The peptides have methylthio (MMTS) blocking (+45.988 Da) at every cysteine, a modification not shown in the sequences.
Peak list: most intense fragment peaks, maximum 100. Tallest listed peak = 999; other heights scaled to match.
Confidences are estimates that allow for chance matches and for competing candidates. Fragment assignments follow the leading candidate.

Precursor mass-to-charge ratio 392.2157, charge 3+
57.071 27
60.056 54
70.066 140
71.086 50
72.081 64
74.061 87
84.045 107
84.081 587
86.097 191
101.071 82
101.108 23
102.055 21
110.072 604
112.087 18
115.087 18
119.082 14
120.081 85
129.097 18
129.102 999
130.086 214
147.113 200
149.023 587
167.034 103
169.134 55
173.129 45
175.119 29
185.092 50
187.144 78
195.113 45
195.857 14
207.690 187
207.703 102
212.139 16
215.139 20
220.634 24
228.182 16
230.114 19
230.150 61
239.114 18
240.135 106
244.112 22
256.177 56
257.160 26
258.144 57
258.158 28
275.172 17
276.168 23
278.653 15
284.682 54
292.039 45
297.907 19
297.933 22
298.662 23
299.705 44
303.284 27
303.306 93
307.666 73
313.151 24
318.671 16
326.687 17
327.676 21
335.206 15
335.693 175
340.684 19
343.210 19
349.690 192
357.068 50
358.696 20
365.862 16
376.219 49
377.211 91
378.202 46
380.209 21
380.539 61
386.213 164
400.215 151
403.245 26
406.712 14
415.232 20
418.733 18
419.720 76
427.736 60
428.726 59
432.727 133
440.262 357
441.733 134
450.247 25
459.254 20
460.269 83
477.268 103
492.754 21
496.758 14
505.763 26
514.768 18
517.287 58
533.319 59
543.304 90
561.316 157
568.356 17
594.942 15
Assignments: [(147.11, "y1 +K"), (74.06, "y1^2"), (275.17, "y2 +Q"), (376.22, "y3 +T"), (477.27, "y4 +T"), (307.67, "y5^2 +H"), (256.18, "b2 +RV"), (403.25, "b3 +F"), (460.27, "b4 +G"), (561.32, "b5 +T"), (349.69, "b6^2 +H"), (400.22, "b7^2 +T"), (514.77, "b9^2 +TQ"), (129.10, "y1-H2O"), (130.09, "y1-NH3"), (257.16, "y2-H2O"), (258.14, "y2-NH3"), (459.25, "y4-H2O"), (298.66, "y5-H2O^2"), (120.08, "b2-NH3^2"), (543.30, "b5-H2O"), (340.68, "b6-H2O^2"), (441.73, "b8-H2O^2"), (505.76, "b9-H2O^2"), (228.18, "a2"), (533.32, "a5"), (386.21, "p-H2O^3"), (72.08, "immonium V"), (84.05, "immonium Q-NH3"), (84.08, "immonium K-NH3"), (101.07, "immonium Q"), (101.11, "immonium K"), (110.07, "immonium H"), (112.09, "immonium R-NH3")]
First choice: RVFGTHTTQK, probability 0.99
Chemical formula: C51H83N17O15
Calculated mass: 1173.6255 Da
Precursor error: -0.2 ppm
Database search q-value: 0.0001
Organism: Mus musculus
Observed mass: 1173.625 Da
Residues whose order the peaks leave open: R1-V2

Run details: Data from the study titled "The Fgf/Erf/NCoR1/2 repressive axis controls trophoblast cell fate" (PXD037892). The sample was obtained from Mus musculus. Sample details: strain: TSGFP trophoblast stem cell line; material: trophoblast stem cells; genotype: Tbl1x-3xFlag overexpression; treatment: PD0325901; dose: 3 µM; extract: anti-FLAG co-immunoprecipitation of nuclear extract, on-bead digest; method: Q Exactive HF. Digestion: trypsin. Spectra were acquired by HCD fragmentation.